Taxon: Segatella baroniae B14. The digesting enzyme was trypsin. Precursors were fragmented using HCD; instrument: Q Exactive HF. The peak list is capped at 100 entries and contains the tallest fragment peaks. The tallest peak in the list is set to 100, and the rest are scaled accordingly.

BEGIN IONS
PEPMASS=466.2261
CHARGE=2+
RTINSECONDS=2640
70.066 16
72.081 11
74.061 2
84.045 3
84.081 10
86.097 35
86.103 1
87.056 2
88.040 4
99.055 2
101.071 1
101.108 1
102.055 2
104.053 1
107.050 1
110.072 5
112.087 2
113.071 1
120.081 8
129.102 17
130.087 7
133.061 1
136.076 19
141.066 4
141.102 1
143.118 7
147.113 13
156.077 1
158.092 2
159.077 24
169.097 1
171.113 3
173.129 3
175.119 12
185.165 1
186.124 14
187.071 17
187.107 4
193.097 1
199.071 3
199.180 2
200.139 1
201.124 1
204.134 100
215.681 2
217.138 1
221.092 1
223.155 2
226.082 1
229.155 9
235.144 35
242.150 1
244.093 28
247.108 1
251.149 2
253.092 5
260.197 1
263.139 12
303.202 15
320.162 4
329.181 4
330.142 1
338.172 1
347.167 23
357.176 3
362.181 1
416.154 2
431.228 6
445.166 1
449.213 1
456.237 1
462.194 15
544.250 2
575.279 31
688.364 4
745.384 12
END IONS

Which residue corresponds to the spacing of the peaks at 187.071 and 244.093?
Between the peaks lies a gap of 57.022, matching glycine (G), for which the residue mass is 57.021.

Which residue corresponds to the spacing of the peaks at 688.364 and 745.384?
The gap equals 57.020 and corresponds to glycine (G), which has a residue mass of 57.021.

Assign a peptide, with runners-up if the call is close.
1) DAGLLDGDR (very high)

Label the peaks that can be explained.
86.097 Imm-L/I | 88.040 a1 | 112.087 Imm-R-NH3 | 158.092 y1-NH3 | 159.077 a2 | 175.119 y1 | 187.071 b2 | 226.082 b3-H2O | 242.150 internal AGL | 244.093 b3 | 329.181 a4 | 330.142 y3-NH3 | 347.167 y3 | 357.176 b4 | 445.166 y4-NH3 | 462.194 y4 | 575.279 y5 | 688.364 y6 | 745.384 y7

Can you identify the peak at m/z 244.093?
m/z 244.093 represents b3, namely the first 3 residues (DAG), charge 1+.

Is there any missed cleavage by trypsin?
No site was missed.